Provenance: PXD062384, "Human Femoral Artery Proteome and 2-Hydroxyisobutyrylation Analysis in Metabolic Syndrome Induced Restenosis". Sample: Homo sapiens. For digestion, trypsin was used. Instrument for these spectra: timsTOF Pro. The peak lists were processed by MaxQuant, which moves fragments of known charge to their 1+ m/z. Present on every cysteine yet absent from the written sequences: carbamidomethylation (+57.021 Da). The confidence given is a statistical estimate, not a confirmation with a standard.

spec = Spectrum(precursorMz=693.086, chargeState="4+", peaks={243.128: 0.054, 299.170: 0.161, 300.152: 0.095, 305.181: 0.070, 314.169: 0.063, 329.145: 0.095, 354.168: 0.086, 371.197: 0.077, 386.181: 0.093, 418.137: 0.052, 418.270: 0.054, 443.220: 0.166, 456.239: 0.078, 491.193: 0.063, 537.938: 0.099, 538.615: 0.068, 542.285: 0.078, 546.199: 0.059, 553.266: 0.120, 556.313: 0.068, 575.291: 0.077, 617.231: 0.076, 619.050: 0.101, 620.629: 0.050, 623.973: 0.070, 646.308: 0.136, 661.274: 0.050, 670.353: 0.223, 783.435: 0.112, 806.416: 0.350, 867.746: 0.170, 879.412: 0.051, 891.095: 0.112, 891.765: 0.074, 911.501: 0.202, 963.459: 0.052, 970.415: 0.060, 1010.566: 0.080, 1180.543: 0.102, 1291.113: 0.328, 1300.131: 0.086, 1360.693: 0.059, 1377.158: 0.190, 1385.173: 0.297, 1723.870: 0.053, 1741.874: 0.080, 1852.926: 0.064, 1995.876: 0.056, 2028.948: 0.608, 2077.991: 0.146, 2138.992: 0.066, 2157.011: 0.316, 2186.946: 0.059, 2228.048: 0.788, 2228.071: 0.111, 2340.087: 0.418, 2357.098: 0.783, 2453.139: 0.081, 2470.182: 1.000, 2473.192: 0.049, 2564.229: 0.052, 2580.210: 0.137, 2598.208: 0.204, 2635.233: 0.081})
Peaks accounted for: [(305.181, "y3 +TGK"), (418.270, "y4 +I"), (670.353, "y6 +HD"), (783.435, "y7 +I"), (911.501, "y8 +Q"), (1010.566, "y9 +V"), (556.313, "y10 2+ +T"), (806.416, "y14 2+"), (537.938, "y14 3+"), (2028.948, "y17 +CQE"), (2157.011, "y18 +Q"), (2228.048, "y19 +A"), (2357.098, "y20 +E"), (2470.182, "y21 +L"), (1300.131, "y22 2+ +Q(+0.98)"), (300.152, "b3 +VAQ(+0.98)"), (542.285, "b5 +LE"), (2138.992, "y18-H2O"), (2340.087, "y20-NH3"), (2453.139, "y21-NH3"), (1291.113, "y22-H2O 2+"), (1385.173, "precursor 2+"), (329.145, "internal EAQ"), (418.137, "internal CQE"), (546.199, "internal QCQE")]
Peptide candidates:
1. VAQ(+0.98)LEAQCQEPCKDTVQIHDITGK 0.60
2. VAQLEAQ(+0.98)CQEPCKDTVQIHDITGK 0.15
3. VAQLEAQCQ(+0.98)EPCKDTVQIHDITGK 0.05